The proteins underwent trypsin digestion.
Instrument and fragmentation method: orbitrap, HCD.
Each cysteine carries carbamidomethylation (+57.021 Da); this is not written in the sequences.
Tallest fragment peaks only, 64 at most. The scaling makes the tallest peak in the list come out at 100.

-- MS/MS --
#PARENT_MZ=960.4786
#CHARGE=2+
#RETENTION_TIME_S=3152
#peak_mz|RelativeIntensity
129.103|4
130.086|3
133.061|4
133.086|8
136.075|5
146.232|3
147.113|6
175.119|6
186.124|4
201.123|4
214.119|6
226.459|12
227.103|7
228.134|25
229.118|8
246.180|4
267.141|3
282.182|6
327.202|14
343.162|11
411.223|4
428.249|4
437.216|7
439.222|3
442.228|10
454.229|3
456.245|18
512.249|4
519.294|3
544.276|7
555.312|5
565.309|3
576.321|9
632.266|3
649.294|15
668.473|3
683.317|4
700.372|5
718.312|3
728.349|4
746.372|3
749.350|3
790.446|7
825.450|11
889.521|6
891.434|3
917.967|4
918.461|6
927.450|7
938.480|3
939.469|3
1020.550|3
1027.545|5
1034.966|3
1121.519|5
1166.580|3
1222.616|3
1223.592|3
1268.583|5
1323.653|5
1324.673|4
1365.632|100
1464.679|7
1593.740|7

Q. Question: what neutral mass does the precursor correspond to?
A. Applying (m/z − 1.00728) × 2 yields 1918.943 Da.

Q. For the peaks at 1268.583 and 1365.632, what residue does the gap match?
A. That is a gap of 97.049, so it matches proline (P) (residue mass 97.053).

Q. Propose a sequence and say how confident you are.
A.
1. INVEVPFTELEPDFDR (prob. 90%)

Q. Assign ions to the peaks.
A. 175.119 -> y1, 186.124 -> int(NV-CO), 201.123 -> int(VE-CO), 214.119 -> int(NV), 227.103 -> int(EP), 228.134 -> b2, 229.118 -> int(VE), 327.202 -> b3, 343.162 -> int(NVE), 428.249 -> a4, 437.216 -> y3, 439.222 -> b4-NH3, 442.228 -> int(NVEV), 456.245 -> b4, 555.312 -> b5, 632.266 -> y5-NH3, 649.294 -> y5, 683.317 -> y11^2, 1121.519 -> y9, 1268.583 -> y10, 1365.632 -> y11, 1593.740 -> y13

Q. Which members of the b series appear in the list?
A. b2, b3, b4 and b5.

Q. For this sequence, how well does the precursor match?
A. The expected m/z is 960.4729, making the error +5.9 ppm.

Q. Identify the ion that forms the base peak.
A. m/z 1365.632 is assigned as y11, that is, the last 11 residues (PFTELEPDFDR), charge 1+.